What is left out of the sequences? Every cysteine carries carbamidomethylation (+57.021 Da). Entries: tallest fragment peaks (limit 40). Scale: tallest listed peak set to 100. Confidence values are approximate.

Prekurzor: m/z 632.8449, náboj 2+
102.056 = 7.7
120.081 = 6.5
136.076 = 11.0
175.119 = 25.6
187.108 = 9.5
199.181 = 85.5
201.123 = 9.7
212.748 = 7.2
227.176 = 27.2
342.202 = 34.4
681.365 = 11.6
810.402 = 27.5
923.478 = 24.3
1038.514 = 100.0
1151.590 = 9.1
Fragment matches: 175.119 -> y1 +R, 681.365 -> y5, 810.402 -> y6 +E, 923.478 -> y7 +L, 1038.514 -> y8 +D, 1151.590 -> y9 +L, 227.176 -> b2 +LL, 342.202 -> b3 +D, 199.181 -> a2, 102.056 -> immonium E, 136.076 -> immonium Y
Candidate peptides:
#1 LLDLEEYLTR, 0.99
Chemical formula: C57H93N13O19
Monoisotopic mass: 1263.6711 Da
Cleavages seen: 6 of 9
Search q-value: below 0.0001
From protein: Sugar ABC transporter ATP-binding protein (NS220_08575, A0A147EXC6)
Residues: 122-131
Order not shown by the fragments: E6-T9

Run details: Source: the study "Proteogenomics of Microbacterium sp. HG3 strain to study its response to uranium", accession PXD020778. The sample was obtained from Microbacterium sp. The sample: strain: HG3. Proteins were proteolysed with trypsin. MS instrument: Q Exactive HF.